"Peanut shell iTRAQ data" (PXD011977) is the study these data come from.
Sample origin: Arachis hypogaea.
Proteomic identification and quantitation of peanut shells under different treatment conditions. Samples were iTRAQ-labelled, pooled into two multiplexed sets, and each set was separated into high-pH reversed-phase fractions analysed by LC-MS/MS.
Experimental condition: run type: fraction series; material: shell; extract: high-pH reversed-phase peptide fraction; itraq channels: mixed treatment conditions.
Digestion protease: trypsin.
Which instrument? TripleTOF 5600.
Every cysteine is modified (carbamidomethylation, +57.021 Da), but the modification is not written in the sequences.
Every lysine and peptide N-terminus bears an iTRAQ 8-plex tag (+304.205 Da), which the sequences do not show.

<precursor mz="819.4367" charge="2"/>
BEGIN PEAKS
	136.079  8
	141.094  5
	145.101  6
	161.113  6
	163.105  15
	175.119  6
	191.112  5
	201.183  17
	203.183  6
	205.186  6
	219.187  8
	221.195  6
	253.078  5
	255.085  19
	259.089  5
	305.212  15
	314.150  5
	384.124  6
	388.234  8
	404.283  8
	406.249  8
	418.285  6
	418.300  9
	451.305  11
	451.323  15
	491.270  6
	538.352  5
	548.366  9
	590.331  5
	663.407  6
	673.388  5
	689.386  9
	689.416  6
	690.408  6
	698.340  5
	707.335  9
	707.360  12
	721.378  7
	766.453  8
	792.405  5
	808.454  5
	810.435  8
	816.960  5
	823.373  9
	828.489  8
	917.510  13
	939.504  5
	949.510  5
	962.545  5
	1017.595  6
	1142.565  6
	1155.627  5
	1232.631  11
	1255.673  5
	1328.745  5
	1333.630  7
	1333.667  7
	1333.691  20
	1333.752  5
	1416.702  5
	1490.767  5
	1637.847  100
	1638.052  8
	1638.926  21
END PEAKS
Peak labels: 305.21 intact tag | 917.51 y9 | 1232.63 y11 | 689.39 y7 | 810.44 parent-H2O^2 | 721.38 b3 | 175.12 y1 | 949.51 b5 | 590.33 y6
Call: TWELDVGALSSR (fairly high)
Chemical formula: C65[13C]7H116N19[15N]O23; Calculated monoisotopic mass: 1636.8727 Da; Share of listed intensity explained: 13%; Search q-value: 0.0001; Organism: Arachis hypogaea; Observed mass: 1636.859 Da